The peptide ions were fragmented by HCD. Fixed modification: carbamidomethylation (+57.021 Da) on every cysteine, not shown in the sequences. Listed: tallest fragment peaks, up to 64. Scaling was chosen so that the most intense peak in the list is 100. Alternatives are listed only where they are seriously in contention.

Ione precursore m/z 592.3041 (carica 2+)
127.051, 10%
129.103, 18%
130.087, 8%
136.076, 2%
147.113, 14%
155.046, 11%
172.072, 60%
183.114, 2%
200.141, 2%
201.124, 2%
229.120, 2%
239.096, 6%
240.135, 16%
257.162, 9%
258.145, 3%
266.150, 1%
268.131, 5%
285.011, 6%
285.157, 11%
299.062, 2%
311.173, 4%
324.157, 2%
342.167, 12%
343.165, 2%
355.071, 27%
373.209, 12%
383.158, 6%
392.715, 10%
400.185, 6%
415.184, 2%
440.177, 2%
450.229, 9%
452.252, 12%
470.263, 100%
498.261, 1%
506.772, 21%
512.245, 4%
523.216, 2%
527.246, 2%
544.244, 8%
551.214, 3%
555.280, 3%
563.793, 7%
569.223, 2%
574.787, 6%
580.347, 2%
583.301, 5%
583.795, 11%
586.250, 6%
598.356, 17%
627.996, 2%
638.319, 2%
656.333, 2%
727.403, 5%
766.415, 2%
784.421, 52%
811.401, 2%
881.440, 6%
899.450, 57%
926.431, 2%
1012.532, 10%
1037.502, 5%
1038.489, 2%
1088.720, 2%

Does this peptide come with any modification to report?
No.

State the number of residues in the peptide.
Residues: 11.

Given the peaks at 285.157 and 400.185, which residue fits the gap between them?
Taking the difference yields 115.028, in agreement with aspartate (D), residue mass 115.027.

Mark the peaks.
[(129.103, "y1-H2O"), (130.087, "y1-NH3"), (147.113, "y1"), (155.046, "b2-NH3"), (172.072, "b2"), (201.124, "LD-CO internal"), (229.120, "LD internal"), (257.162, "a3"), (258.145, "y2-H2O"), (268.131, "b3-NH3"), (285.157, "b3"), (324.157, "PPE internal"), (343.165, "NLD internal"), (373.209, "y3"), (383.158, "b4-NH3"), (392.715, "y7^2"), (400.185, "b4"), (415.184, "LDGE internal"), (440.177, "b5-NH3"), (450.229, "y8^2"), (452.252, "y4-H2O"), (470.263, "y4"), (498.261, "y9-NH3^2"), (506.772, "y9^2"), (555.280, "y10-NH3^2"), (563.793, "y10^2"), (569.223, "b6-NH3"), (580.347, "y5-H2O"), (583.301, "prec-H2O^2"), (583.795, "prec-NH3^2"), (586.250, "b6"), (598.356, "y5"), (727.403, "y6"), (766.415, "y7-H2O"), (784.421, "y7"), (811.401, "b8"), (881.440, "y8-H2O"), (899.450, "y8"), (1012.532, "y9"), (1037.502, "b10")]

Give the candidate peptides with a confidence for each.
GNLDGEKPPEK - 0.99

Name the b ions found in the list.
b2, b3, b4, b6, b8 and b10.

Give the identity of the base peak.
m/z: 470.263 | Ion: y4 | Description: the last 4 residues (PPEK), charge 1+